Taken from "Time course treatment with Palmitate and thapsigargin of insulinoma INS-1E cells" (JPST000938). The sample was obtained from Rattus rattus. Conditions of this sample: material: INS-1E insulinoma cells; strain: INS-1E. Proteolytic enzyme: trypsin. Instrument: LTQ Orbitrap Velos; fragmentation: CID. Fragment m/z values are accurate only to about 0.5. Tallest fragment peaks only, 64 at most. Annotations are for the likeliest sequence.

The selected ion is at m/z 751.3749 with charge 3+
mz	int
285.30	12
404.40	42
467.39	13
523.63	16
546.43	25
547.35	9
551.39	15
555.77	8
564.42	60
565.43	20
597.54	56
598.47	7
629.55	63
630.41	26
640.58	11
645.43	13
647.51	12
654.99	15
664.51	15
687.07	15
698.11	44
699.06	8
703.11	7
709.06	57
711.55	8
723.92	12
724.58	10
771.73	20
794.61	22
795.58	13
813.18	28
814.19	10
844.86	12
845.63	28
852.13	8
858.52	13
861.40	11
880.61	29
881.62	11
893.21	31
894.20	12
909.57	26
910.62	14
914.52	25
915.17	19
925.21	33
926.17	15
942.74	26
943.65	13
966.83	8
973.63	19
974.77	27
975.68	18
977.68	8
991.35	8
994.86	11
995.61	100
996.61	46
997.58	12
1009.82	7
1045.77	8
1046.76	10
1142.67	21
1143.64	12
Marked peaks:
- y2 +P(ox)K(itraq8), 564.42
- y4 +MM(diox), 858.52
- y5 +D, 973.63
- y6(2+) +H, 555.77
- y7(2+) +F, 629.55
- y8(2+) +D, 687.07
- y12(2+), 925.21
- b1 +(itraq8)-V, 404.40
- b2 +F, 551.39
- b3 +I, 664.51
- b5 +TD, 880.61
- b6 +D, 995.61
- b7 +F, 1142.67
- b8(2+) +H, 640.58
- b9(2+) +D, 698.11
- b11(2+) +MM(diox), 844.86
- y2-H2O, 546.43
- b6-H2O, 977.68
- y2-H2O+i, 547.35
- y2+i, 565.43
- b5+i, 881.62
- b6+i, 996.61
- b7+i, 1143.64
Peptide call: (itraq8)-VFITDDFHDMM(diox)P(ox)K(itraq8)
Confidence in the match: 0.85
Alternatives: nothing close
Elemental formula: C86[13C]14H154N22[15N]2O30S2; Monoisotopic mass: 2251.1115 Da; Share of listed intensity explained: 47%; Bond coverage: 9 of 12; Protein: Endoplasmin (Hsp90b1, Q66HD0); Location: 416-428; Precursor neutral mass: 2251.103 Da; Order not fixed by the main ion series: T4-D5, M10-M11, P12-K13